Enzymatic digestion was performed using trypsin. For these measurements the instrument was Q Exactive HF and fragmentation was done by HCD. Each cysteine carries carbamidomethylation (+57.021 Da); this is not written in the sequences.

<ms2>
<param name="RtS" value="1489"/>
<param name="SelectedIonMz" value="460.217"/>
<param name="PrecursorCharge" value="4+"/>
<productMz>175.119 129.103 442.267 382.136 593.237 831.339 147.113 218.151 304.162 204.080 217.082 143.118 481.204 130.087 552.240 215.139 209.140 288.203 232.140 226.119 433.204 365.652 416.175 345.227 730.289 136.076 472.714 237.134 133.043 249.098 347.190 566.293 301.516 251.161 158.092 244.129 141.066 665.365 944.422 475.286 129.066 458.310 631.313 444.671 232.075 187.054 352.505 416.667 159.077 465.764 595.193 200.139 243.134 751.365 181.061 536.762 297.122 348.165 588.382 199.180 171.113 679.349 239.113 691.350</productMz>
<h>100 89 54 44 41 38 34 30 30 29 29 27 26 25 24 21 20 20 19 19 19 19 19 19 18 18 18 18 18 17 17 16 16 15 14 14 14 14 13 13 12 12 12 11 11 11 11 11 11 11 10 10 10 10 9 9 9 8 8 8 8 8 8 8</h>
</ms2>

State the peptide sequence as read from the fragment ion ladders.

The 4+ precursor ion, m/z 460.217, has neutral mass 1836.839 Da.

From a start of water plus a proton (19.018), the y ions read from the C-terminal end:
y1 175.119: +156.101 = R
y2 304.162: +129.043 = E
y3 433.204: +129.042 = E
y4 593.237: +160.033 = C(+57.02)
y5 730.289: +137.052 = H
y6 831.339: +101.050 = T
y7 944.422: +113.083 = L/I
Beyond the last y ion, up to the whole peptide (MH+): 893.42 = a stretch that the mass alone does not identify

Reading from the N-terminal end, the b series starts at a proton (1.007):
b 382.136: +381.129 = a stretch that the mass alone does not identify
b 481.204: +99.068 = V
b 552.240: +71.036 = A

From b 552.240, y 944.422 and the neutral mass: 342.19 = a gap that fits R + W (order open)

Reading, N- to C-terminus: [381.129 Da]VA[342.19 Da]LTHCEER (unresolved stretches are given as masses). L is written for L/I.

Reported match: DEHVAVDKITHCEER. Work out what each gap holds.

The gap of 381.129 is DEH, calculated 381.128.
The gap of 342.19 is VDK, calculated 342.190.
Calculated mass 1836.842 Da; observed 1836.839 Da.

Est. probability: 99%
Labelled peaks: 175.12 = y1 +R, 304.16 = y2 +E, 433.20 = y3 +E, 593.24 = y4 +C, 297.12 = y4^2, 730.29 = y5 +H, 365.65 = y5^2, 831.34 = y6 +T, 416.18 = y6^2, 944.42 = y7 +I, 472.71 = y7^2, 536.76 = y8^2 +K, 382.14 = b3 +DEH, 481.20 = b4 +V, 552.24 = b5 +A, 158.09 = y1-NH3, 217.08 = a2, 133.04 = immonium C(cam)